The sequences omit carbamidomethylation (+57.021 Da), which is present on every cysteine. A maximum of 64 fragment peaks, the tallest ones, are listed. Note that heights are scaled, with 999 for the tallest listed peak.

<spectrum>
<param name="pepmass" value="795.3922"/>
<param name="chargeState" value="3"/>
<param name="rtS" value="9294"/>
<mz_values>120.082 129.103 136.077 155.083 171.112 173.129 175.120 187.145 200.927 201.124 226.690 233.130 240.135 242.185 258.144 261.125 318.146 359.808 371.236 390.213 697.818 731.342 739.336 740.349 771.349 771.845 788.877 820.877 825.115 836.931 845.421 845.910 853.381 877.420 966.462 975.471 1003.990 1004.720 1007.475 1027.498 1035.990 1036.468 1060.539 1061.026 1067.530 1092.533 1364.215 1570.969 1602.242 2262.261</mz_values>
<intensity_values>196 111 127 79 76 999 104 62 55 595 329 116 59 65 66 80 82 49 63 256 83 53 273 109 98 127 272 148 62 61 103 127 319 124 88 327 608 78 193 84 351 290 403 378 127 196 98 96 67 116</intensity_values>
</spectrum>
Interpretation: unidentified
Precursor neutral mass: 2383.155 Da

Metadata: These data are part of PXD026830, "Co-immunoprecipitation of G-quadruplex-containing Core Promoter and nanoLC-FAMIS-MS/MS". The sample comes from Homo sapiens. Conditions of this sample: strain: HEK293T; material: nuclear extract; extract: pull-down with biotinylated G4-containing core promoter DNA; treatment: TMPyP4; dose: 20 µM. Digestion of the proteins employed trypsin. Fragment spectra were generated by HCD and measured on Orbitrap Exploris 480.